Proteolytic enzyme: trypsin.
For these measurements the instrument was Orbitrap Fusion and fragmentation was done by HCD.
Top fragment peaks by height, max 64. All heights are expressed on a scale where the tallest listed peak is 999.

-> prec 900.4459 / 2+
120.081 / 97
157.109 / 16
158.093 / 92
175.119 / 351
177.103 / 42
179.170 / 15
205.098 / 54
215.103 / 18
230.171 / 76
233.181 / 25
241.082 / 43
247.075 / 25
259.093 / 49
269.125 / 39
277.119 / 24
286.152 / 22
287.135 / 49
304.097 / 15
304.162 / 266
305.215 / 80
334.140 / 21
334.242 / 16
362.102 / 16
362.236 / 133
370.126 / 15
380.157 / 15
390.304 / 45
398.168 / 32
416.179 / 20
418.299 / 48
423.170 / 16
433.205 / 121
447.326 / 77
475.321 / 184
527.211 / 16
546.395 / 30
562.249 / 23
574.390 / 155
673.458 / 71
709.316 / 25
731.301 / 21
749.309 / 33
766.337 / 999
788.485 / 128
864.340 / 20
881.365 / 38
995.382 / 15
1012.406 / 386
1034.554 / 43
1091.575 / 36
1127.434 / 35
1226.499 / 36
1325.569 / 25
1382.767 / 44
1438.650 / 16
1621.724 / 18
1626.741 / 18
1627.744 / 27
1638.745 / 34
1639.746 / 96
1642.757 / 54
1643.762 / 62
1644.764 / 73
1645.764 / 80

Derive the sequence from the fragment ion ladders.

The 2+ precursor at m/z 900.4459 corresponds to a neutral mass of 1798.877 Da.

y ions read from the C-terminal end; the starting point is water plus a proton (19.018):
y1 175.119: +156.101 = R
y2 304.162: +129.043 = E
y3 433.205: +129.043 = E
y4 562.249: +129.044 = E
y5 709.316: +147.067 = F
y6 766.337: +57.021 = G
y7 881.365: +115.028 = D
y8 1012.406: +131.041 = M
y9 1127.434: +115.028 = D
y10 1226.499: +99.065 = V
y11 1325.569: +99.070 = V
y12 1438.650: +113.081 = L/I
How far from the last y ion to MH+? 361.23 = G with the terminal +304.21

The b ladder begins at 1.007 (a proton) and is read from the N-terminus:
b1 362.236: +361.229 = G with the terminal +304.21
b2 475.321: +113.085 = L/I
b3 574.390: +99.069 = V
b4 673.458: +99.068 = V
b5 788.485: +115.027 = D
b7 1034.554: +246.069 = possibly D + M (order not shown)
b8 1091.575: +57.021 = G

Matched peptide: [TMTpro]-GLVVDMDGFEEER. Calculated mass: 1798.873 Da. These steps cannot tell L from I.

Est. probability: 99%
Peaks accounted for:
mz,ion
120.081,imm(F)
157.109,y1-H2O
158.093,y1-NH3
175.119,y1
177.103,int(GF-CO)
205.098,int(GF)
215.103,int(VD)
241.082,int(EE-H2O)
247.075,int(DM)
259.093,int(EE)
277.119,int(FE)
286.152,y2-H2O
287.135,y2-NH3
304.097,int(MDG)
304.162,y2
305.215,whole tag
334.140,int(GFE)
334.242,a1
362.102,int(DMD)
362.236,b1
416.179,y3-NH3
433.205,y3
447.326,a2
475.321,b2
546.395,a3
562.249,y4
574.390,b3
673.458,b4
709.316,y5
749.309,y6-NH3
766.337,y6
788.485,b5
864.340,y7-NH3
881.365,y7
995.382,y8-NH3
1012.406,y8
1034.554,b7
1091.575,b8
1127.434,y9
1226.499,y10
1325.569,y11
1438.650,y12